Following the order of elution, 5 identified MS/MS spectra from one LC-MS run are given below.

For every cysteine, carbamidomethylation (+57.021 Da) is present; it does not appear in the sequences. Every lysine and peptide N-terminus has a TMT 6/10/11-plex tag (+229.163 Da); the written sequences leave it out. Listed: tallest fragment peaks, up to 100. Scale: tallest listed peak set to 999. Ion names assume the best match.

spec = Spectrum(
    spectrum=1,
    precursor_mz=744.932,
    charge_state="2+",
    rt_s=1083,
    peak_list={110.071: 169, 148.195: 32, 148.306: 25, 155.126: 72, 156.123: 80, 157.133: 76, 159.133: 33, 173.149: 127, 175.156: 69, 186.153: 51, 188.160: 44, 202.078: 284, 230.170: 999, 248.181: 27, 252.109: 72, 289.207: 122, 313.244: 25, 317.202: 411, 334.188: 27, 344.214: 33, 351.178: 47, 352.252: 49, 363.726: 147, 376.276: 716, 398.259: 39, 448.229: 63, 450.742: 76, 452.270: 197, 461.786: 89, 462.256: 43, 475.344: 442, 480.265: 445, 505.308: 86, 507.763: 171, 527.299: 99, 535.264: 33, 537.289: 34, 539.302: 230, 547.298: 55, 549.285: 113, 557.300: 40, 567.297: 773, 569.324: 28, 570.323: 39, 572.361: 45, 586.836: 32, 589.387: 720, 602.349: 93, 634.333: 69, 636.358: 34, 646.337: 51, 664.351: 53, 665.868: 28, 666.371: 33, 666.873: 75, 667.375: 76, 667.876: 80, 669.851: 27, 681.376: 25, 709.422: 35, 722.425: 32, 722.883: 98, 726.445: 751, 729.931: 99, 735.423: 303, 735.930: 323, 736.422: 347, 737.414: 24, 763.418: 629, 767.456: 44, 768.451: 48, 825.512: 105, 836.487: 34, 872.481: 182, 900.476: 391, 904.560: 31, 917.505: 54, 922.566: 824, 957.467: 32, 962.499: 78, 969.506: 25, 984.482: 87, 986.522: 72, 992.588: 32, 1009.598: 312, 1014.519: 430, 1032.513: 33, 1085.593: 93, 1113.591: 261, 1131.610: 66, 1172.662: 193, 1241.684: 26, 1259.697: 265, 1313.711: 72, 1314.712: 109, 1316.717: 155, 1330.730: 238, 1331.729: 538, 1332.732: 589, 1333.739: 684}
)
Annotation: {"y1": 376.276, "y2": 475.344, "y3": 589.387, "y4": 726.445, "y4^2+": 363.726, "y5": 825.512, "y6": 922.566, "y6^2+": 461.786, "y7": 1009.598, "y7^2+": 505.308, "y8": 1172.662, "y8^2+": 586.836, "b1": 317.202, "b2": 480.265, "b3": 567.297, "b4": 664.351, "b5": 763.418, "b6": 900.476, "b6^2+": 450.742, "b7": 1014.519, "b7^2+": 507.763, "b8": 1113.591, "b8^2+": 557.300, "y3-17": 572.361, "y4-17": 709.422, "b2-18": 462.256, "b3-18": 549.285, "b4-18": 646.337, "a1": 289.207, "a2": 452.270, "a3": 539.302, "a4": 636.358, "a5": 735.423, "a6": 872.481, "a7": 986.522, "a8": 1085.593, "p-18^2+": 735.930, "p-17^2+": 736.422, "int. HN": 252.109, "int. PVH": 334.188, "int. VHN": 351.178, "int. PVHN": 448.229, "int. PVHNV": 547.298, "immonium H": 110.071, "intact tag": 230.170}
Candidate sequences:
  SYSPVHNVK [0.99]
Elemental formula: C62[13C]8H111N15[15N]2O18

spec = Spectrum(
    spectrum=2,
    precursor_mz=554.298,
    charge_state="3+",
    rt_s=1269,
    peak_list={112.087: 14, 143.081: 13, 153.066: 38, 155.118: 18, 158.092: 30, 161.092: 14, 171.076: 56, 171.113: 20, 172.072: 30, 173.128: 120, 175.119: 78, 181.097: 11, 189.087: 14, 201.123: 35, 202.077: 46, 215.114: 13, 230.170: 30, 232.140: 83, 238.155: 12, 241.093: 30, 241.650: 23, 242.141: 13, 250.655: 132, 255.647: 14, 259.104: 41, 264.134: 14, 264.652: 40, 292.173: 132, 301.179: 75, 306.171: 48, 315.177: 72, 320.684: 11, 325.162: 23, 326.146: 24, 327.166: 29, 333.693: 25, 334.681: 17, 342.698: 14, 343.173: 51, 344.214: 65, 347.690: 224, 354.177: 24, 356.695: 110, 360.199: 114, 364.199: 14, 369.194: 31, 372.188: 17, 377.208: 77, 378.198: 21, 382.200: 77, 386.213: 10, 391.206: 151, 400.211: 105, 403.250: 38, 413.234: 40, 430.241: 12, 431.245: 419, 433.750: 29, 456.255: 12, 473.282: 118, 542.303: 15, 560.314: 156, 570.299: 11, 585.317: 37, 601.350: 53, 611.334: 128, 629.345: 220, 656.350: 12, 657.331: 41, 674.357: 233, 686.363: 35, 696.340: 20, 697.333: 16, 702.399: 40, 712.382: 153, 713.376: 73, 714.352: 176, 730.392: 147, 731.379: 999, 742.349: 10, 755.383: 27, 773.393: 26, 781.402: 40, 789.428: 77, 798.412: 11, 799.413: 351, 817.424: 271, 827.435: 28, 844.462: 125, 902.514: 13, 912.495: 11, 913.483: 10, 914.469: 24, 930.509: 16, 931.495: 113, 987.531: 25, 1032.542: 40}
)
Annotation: {"y1": 175.119, "y2": 232.140, "y3": 360.199, "y4": 473.282, "y5": 560.314, "y6": 674.357, "y7": 731.379, "y8": 844.462, "y9": 931.495, "y10": 1032.542, "b1": 344.214, "b2": 431.245, "b4": 629.345, "b5": 730.392, "b6": 817.424, "b7": 930.509, "b8": 987.531, "y1-17": 158.092, "y2-17": 215.114, "y3-17": 343.173, "y4-17": 456.255, "y5-18": 542.303, "y6-18": 656.350, "y6-17": 657.331, "y7-17": 714.352, "y8-17": 827.435, "y9-17": 914.469, "b2-18": 413.234, "b4-18": 611.334, "b5-18": 712.382, "b6-18": 799.413, "b7-18": 912.495, "b7-17": 913.483, "a2": 403.250, "a4": 601.350, "a5": 702.399, "a6": 789.428, "a7": 902.514, "int. TS-28": 161.092, "int. TS-18": 171.076, "int. IG": 171.113, "int. GN": 172.072, "int. SI-28": 173.128, "int. TS": 189.087, "int. SI": 201.123, "int. GNS-18": 241.093, "int. GNS": 259.104, "int. SIGN": 372.188, "immonium R-17": 112.087, "intact tag": 230.170}
Candidate sequences:
  NSPTTSIGNSLQGR [0.99]
Elemental formula: C65[13C]4H118N21[15N]O25

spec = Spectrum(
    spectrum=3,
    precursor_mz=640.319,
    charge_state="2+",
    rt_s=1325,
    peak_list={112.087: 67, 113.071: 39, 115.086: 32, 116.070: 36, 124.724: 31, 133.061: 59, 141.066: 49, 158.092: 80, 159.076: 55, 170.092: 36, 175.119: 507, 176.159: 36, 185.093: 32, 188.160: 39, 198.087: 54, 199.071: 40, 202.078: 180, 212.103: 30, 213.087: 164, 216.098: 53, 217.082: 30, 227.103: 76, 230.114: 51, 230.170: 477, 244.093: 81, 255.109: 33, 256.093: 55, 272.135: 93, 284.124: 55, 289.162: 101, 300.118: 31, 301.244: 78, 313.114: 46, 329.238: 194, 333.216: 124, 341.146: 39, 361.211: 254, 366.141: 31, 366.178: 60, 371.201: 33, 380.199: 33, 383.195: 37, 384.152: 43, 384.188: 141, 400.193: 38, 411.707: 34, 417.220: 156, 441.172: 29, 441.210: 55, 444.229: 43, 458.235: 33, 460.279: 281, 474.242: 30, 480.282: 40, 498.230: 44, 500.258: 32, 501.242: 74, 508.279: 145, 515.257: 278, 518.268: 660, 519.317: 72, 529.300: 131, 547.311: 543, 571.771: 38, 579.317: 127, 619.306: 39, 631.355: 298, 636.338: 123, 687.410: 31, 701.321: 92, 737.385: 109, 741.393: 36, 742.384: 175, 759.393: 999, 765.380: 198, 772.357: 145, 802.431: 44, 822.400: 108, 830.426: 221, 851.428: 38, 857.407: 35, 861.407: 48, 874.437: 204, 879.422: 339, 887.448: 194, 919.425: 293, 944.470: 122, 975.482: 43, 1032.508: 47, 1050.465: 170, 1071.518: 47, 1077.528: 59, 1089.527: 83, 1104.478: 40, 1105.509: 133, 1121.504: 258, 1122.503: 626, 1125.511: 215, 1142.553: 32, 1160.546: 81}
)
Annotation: {"y1": 175.119, "y4": 458.235, "y5": 515.257, "y7": 701.321, "y8": 772.357, "y9": 919.425, "b1": 361.211, "b2": 508.279, "b3": 579.317, "b4": 636.338, "b5": 765.380, "b6": 822.400, "b7": 879.422, "b9": 1105.509, "y1-17": 158.092, "y3-17": 384.188, "y4-17": 441.210, "y5-17": 498.230, "b7-18": 861.407, "a1": 333.216, "a2": 480.282, "a5": 737.385, "a7": 851.428, "a9": 1077.528, "int. GGP": 212.103, "int. GEG": 244.093, "int. GPE": 284.124, "int. EGGP": 341.146, "immonium R-17": 112.087, "intact tag": 230.170}
Candidate sequences:
  MFAGEGGPER [0.99]
Elemental formula: C52[13C]4H87N14[15N]O17S

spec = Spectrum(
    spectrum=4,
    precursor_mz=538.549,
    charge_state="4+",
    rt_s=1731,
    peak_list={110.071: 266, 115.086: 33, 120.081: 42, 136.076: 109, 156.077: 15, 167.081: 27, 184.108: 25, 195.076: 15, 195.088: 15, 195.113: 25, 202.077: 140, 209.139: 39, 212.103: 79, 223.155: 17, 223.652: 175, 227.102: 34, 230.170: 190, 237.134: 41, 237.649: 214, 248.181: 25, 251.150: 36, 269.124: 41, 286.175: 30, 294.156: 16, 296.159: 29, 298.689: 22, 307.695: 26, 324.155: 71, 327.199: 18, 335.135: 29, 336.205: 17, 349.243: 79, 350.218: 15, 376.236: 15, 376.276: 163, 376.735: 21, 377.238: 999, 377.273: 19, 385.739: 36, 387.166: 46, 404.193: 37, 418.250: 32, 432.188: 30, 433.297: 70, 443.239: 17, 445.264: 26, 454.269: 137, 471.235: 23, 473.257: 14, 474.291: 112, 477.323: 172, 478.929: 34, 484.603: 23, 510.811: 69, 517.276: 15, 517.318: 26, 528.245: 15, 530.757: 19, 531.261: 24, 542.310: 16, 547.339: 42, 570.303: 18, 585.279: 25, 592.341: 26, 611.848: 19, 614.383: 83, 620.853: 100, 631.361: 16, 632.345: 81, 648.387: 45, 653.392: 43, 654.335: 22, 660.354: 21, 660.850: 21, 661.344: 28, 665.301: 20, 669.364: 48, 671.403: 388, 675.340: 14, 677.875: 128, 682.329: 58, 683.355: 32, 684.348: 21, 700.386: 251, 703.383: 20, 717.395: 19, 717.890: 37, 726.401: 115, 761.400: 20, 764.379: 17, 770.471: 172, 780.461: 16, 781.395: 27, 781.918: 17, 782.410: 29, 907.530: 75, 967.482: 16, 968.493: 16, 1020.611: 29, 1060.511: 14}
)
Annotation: {"y1": 376.276, "y2": 477.323, "y3": 614.383, "y3^2+": 307.695, "y4": 671.403, "y4^2+": 336.205, "y5": 770.471, "y5^2+": 385.739, "y6": 907.530, "y6^2+": 454.269, "y7": 1020.611, "y7^2+": 510.811, "y8^2+": 592.341, "y9^2+": 620.853, "y10^2+": 677.875, "y11^2+": 726.401, "y11^3+": 484.603, "b1": 377.238, "b2": 474.291, "b4": 700.386, "y3-18^2+": 298.689, "y4-18": 653.392, "y4-18^2+": 327.199, "y5-18^2+": 376.735, "y6-18^2+": 445.264, "y9-18^2+": 611.848, "y10-17^2+": 669.364, "y11-18^2+": 717.395, "y11-17^2+": 717.890, "y12-18^2+": 781.918, "y12-17^2+": 782.410, "a1": 349.243, "int. PN-28": 184.108, "int. GH": 195.088, "int. PP": 195.113, "int. HV-28": 209.139, "int. PN": 212.103, "int. LH-28": 223.155, "int. PE": 227.102, "int. HV": 237.134, "int. LH": 251.150, "int. PNG": 269.124, "int. HVG": 294.156, "int. PPE": 324.155, "int. NGY": 335.135, "int. LHV": 350.218, "int. PNGY": 432.188, "int. GYLH": 471.235, "int. PNGYLH": 682.329, "immonium H": 110.071, "immonium F": 120.081, "immonium Y": 136.076, "intact tag": 230.170}
Candidate sequences:
  FPPEPNGYLHVGHTK [0.99]
Elemental formula: C95[13C]8H153N23[15N]2O25

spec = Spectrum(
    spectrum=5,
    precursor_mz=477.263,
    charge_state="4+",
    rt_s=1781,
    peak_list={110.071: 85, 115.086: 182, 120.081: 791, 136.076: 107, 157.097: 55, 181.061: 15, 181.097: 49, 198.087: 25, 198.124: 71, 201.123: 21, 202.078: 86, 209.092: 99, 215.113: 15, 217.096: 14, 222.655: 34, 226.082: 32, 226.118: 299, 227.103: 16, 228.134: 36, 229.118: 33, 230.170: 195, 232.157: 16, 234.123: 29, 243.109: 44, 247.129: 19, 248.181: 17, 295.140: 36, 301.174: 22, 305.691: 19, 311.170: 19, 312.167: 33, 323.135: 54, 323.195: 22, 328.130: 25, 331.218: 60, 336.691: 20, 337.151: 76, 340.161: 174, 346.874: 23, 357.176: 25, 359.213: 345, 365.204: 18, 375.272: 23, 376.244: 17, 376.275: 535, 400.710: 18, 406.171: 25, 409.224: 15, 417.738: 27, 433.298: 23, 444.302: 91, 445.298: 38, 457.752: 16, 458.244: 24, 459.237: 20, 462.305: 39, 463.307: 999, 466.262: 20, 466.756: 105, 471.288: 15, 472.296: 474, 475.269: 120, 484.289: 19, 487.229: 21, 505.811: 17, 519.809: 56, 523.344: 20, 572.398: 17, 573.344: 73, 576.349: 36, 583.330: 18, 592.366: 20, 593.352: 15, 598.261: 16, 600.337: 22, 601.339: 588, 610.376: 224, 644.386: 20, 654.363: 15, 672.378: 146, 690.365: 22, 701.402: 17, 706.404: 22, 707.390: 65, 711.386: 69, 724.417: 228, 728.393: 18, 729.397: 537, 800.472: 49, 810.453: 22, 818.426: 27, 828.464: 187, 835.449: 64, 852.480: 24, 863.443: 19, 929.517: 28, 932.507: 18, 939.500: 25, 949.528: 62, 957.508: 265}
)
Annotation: {"y1": 376.275, "y2": 463.307, "y2^2+": 232.157, "y3": 610.376, "y3^2+": 305.691, "y4": 724.417, "y5": 852.480, "y6": 949.528, "y6^2+": 475.269, "b1": 359.213, "b2": 472.296, "b3": 601.339, "b4": 672.378, "b5": 729.397, "b6": 828.464, "b7": 957.508, "y2-18": 445.298, "y3-18": 592.366, "y3-17": 593.352, "y4-18": 706.404, "y4-17": 707.390, "y5-17": 835.449, "y5-18^2+": 417.738, "y6-17": 932.507, "y6-18^2+": 466.262, "y6-17^2+": 466.756, "b3-18": 583.330, "b4-18": 654.363, "b5-18": 711.386, "b6-18": 810.453, "b7-18": 939.500, "a1": 331.218, "a2": 444.302, "a3": 573.344, "a5": 701.402, "a6": 800.472, "a7": 929.517, "int. GV": 157.097, "int. PQ-28": 198.124, "int. VE-28": 201.123, "int. EP-18": 209.092, "int. QN-28": 215.113, "int. PQ": 226.118, "int. EP": 227.103, "int. AGV": 228.134, "int. VE": 229.118, "int. QN": 243.109, "int. PQN": 340.161, "int. EAGV": 357.176, "int. PQNF": 487.229, "immonium F": 120.081, "intact tag": 230.170}
Candidate sequences:
  EIEAGVEPQNFSK [0.99]
Elemental formula: C79[13C]8H138N18[15N]2O27

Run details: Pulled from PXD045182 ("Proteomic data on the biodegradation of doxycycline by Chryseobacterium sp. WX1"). In terms of species, the sample is from Chryseobacterium sp. P567. Sample conditions: strain: WX1; material: cells; time: 24 h; medium: doxycycline degradation medium. Protease used: trypsin. Setup: Orbitrap Exploris 480, HCD.